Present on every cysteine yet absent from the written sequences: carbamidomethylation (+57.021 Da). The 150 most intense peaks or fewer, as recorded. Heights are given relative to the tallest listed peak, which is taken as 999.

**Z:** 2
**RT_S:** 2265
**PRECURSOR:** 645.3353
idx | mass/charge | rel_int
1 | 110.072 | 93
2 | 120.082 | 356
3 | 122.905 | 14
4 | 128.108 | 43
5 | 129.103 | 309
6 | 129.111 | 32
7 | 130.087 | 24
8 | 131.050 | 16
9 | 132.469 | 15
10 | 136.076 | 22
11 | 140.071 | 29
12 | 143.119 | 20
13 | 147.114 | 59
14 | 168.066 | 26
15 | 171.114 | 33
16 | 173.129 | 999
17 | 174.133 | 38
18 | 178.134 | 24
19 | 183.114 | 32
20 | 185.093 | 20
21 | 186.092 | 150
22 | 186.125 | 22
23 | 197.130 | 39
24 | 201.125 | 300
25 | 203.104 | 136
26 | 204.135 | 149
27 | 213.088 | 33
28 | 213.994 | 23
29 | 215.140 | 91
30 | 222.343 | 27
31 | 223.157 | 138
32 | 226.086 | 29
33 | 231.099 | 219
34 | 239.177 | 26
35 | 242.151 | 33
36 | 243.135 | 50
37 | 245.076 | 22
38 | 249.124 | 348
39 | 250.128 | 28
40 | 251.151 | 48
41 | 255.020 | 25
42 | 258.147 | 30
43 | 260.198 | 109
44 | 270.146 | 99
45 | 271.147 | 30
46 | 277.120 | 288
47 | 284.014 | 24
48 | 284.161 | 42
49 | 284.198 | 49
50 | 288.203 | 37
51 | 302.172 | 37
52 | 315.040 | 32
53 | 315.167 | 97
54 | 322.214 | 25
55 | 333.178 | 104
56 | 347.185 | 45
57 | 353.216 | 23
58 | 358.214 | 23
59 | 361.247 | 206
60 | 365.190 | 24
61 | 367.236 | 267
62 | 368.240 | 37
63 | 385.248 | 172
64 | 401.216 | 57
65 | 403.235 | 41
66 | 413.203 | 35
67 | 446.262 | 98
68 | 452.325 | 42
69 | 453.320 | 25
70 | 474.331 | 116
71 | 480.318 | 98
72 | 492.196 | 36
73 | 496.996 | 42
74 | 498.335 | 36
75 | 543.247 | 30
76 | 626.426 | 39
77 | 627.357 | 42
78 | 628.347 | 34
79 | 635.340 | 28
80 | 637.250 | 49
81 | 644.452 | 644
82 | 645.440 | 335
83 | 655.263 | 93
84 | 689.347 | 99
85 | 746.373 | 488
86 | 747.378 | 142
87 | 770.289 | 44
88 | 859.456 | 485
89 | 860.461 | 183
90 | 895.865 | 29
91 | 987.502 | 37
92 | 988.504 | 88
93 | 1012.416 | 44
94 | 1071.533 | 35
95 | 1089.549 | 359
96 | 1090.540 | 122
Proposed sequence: TVTELGN(+0.98)QLEGK
Confidence: 60%
Close rivals: TVTELGNQ(+0.98)LEGK, 40%
Protein match: Zinc finger protein 398 (ZNF398, Q8TD17)
Taxon: Homo sapiens
Explained peaks for the first candidate:
ion	m/z
y1-18	129.103
y1-17	130.087
LG-28 internal	143.119
y1	147.114
LG internal	171.114
a2	173.129
a2+i	174.133
b2-18	183.114
y2-18	186.125
b2	201.125
TE-28 internal	203.104
y2	204.135
TE-18 internal	213.088
EL-28 internal	215.140
TE internal	231.099
QL internal	242.151
EL internal	243.135
b3-18	284.161
b3	302.172
y3-18	315.167
y3	333.178
b4-18	413.203
y4	446.262
y6	689.347
y7	746.373
y7+i	747.378
y8	859.456
y8+i	860.461
y9	988.504
y10-18	1071.533
y10	1089.549

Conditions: Sampled organism(s): Homo sapiens. Digestion: trypsin. Frag. method: HCD.